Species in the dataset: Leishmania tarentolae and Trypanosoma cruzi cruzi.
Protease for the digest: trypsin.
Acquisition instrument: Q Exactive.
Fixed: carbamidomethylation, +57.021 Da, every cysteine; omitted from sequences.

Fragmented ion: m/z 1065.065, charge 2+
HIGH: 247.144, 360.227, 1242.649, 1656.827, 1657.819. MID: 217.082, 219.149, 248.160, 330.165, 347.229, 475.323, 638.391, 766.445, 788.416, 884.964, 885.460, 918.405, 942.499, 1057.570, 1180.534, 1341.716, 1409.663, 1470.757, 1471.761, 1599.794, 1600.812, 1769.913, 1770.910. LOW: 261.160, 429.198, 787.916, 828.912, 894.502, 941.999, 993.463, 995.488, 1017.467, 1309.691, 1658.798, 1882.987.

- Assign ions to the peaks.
  248.160: y(2) +TK; 347.229: y(3) +V; 475.323: y(4) +K; 638.391: y(5) +Y; 766.445: y(7) +GA; 894.502: y(8) +Q; 1057.570: y(9) +Y; 1242.649: y(11) +GQ; 1341.716: y(12) +V; 1470.757: y(13) +E; 1599.794: y(14) +E; 1656.827: y(15) +G; 828.912: y(15)++; 1769.913: y(16) +L; 885.460: y(16)++; 1882.987: y(17) +I; 941.999: y(17)++; 247.144: b(2) +VF; 360.227: b(3) +I; 788.416: b(7); 219.149: a(2); 261.160: internal FI; 429.198: internal LGEE; 942.499: y(17)++ 13C; 1471.761: y(13) 13C; 1657.819: y(15) 13C; 1770.910: y(16) 13C

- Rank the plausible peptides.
  1. VFILGEEVGQYQGAYKVTK, 99%